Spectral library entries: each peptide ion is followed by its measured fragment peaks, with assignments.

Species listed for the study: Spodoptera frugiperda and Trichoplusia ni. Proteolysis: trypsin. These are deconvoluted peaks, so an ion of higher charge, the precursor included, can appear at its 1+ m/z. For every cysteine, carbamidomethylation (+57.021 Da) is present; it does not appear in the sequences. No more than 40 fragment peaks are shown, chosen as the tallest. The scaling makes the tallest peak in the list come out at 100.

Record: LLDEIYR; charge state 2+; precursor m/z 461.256
120.081 4
129.102 1
136.076 14 imm. Y
143.118 1
147.113 2
149.045 4
159.092 3
175.088 1
175.119 7 y1
178.236 2
199.181 35 a2
204.135 1
223.065 1
227.175 6 b2
245.077 4 int(DE)
283.144 5
285.168 5
321.157 6 y2-NH3
338.184 4 y2
341.018 15
342.202 1 b3
358.161 5 int(LDE)
359.029 50
367.198 3
368.200 3
429.089 24
445.119 3
451.266 10 y3
522.314 3
580.311 22 y4
609.321 1
610.327 2
621.337 1
678.309 1 y5-NH3
694.416 1
695.336 100 y5
735.377 1
757.395 2
792.411 1
808.420 33 y6
Conf.: 0.99